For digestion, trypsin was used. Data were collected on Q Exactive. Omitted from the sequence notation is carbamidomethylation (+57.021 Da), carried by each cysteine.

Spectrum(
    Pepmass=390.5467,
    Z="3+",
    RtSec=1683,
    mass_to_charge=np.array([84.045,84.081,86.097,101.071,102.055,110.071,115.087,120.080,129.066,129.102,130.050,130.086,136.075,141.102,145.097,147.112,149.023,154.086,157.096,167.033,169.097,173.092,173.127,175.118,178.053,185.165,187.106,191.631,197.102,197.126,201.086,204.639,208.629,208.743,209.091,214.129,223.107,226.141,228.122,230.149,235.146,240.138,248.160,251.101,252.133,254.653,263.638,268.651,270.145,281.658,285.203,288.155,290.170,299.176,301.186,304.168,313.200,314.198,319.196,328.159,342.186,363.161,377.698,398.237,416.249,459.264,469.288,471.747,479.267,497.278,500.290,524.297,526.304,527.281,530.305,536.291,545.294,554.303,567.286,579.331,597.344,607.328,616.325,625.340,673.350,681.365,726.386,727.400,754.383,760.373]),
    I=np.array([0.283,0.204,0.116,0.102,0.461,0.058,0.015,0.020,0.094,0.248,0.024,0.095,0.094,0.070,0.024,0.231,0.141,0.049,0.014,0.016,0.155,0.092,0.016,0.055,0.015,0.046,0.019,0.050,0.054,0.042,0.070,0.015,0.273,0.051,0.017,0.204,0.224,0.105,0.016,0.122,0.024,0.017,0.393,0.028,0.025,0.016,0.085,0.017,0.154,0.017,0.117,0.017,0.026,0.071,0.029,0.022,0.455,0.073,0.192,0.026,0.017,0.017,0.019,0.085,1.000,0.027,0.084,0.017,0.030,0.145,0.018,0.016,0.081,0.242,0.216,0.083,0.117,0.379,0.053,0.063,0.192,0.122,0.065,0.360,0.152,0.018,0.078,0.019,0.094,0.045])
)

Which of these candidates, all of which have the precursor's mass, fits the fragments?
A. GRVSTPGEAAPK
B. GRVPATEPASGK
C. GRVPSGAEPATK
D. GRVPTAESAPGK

C, i.e. GRVPSGAEPATK. Matched b and y ion counts: 3 for A, 5 for B, 15 for C and 6 for D.

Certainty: 0.99
What each peak is: 84.045: imm. E-H2O, 84.081: imm. K-NH3, 101.071: int(GA-CO), 102.055: imm. E, 129.066: int(GA), 129.102: y1-H2O, 130.086: y1-NH3, 141.102: int(PA-CO), 145.097: int(AT-CO), 147.112: y1, 169.097: int(PA), 173.092: int(AT), 197.102: b2-NH3, 197.126: int(VP), 201.086: int(AE), 208.629: y4(2+), 214.129: b2, 230.149: y2-H2O, 240.138: b5-H2O(2+), 248.160: y2, 252.133: int(PAT-H2O), 268.651: b6-H2O(2+), 270.145: int(PAT), 285.203: a3, 301.186: y3-H2O, 304.168: b7-H2O(2+), 313.200: b3, 319.196: y3, 377.698: b8(2+), 398.237: y4-H2O, 416.249: y4, 469.288: a5, 479.267: b5-H2O, 497.278: b5, 526.304: a6, 527.281: y5-H2O, 536.291: b6-H2O, 545.294: y5, 554.303: b6, 597.344: a7, 607.328: b7-H2O, 616.325: y6, 625.340: b7, 673.350: y7, 726.386: a8, 754.383: b8